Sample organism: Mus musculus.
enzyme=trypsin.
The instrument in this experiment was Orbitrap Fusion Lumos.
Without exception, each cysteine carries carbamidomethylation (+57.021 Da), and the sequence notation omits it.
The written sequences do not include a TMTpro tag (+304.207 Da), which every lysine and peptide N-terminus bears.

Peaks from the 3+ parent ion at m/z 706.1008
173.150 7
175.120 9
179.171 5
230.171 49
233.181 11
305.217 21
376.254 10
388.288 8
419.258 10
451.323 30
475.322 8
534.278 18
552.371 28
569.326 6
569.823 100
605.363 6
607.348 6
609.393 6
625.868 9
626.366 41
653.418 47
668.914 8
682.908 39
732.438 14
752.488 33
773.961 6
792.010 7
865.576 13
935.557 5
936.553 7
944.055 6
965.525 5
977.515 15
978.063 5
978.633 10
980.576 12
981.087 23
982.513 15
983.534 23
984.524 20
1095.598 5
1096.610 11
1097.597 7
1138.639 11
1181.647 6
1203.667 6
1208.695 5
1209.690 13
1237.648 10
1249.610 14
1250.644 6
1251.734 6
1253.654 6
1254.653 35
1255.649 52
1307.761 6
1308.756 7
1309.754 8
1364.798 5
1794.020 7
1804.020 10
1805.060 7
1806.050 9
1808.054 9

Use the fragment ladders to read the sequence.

Precursor neutral mass is 2115.281 Da (m/z 706.1008, charge state 3+).

Beginning at water plus a proton (19.018), read the y ions from the C-terminus:
y1 451.323: +432.305 = K(+304.21)
y2 552.371: +101.048 = T
y3 653.418: +101.047 = T
y4 752.488: +99.070 = V
y5 865.576: +113.088 = L/I
Final y -> MH+: 1250.71 = residues left unassigned

b series from the N-terminal end, starting value H+ (1.007):
b1 419.258: +418.251 = N with the terminal +304.21
b2 534.278: +115.020 = D
b ion 1138.639: +604.361 = residues left unassigned
b ion 1251.734: +113.095 = L/I

These steps get as far as ND{604.361}LLVTTK, leaving the gaps open. I and L are not distinguished.

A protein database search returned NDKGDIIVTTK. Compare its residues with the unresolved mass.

604.361 Da is K(tmtpro)GD, whose residues add up to 604.351.
The whole peptide comes to 2115.272 Da, against 2115.281 measured.

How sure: 0.99
Peak labels:
| m/z | ion |
|---|---|
| 569.823 | b5^2+ |
| 653.418 | y3 |
| 626.366 | b6^2+ |
| 682.908 | b7^2+ |
| 752.488 | y4 |
| 451.323 | y1 |
| 552.371 | y2 |
| 305.217 | intact tag |
| 534.278 | b2 |
| 732.438 | b8^2+ |
| 865.576 | y5 |
| 1138.639 | b5 |
| 419.258 | b1 |
| 792.010 | y9^2+ |
| 773.961 | b9-H2O^2+ |
| 605.363 | internal DKG |
| 1251.734 | b6 |
| 1364.798 | b7 |